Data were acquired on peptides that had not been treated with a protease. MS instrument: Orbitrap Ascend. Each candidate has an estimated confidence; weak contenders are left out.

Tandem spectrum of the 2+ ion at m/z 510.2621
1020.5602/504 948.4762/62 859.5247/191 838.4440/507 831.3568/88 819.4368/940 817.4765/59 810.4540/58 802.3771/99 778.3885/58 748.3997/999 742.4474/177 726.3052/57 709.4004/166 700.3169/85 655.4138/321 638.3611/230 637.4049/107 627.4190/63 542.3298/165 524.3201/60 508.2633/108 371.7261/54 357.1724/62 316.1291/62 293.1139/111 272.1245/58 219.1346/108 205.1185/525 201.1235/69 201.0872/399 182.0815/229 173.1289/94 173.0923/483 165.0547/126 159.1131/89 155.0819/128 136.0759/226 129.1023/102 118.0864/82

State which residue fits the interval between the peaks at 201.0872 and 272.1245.
The match is alanine (A): gap 71.0373, residue mass 71.0371.

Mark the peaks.
m/z 748.3997: y6
m/z 819.4368: y7
m/z 838.4440: b8
m/z 173.0923: a2
m/z 201.0872: b2
m/z 638.3611: b6
m/z 182.0815: y1
m/z 136.0759: imm(Y)
m/z 709.4004: b7
m/z 293.1139: y2-H2O
m/z 948.4762: y8
m/z 272.1245: b3

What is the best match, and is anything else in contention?
AEAPRLAEY (99%)

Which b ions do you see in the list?
b2, b3, b6, b7 and b8.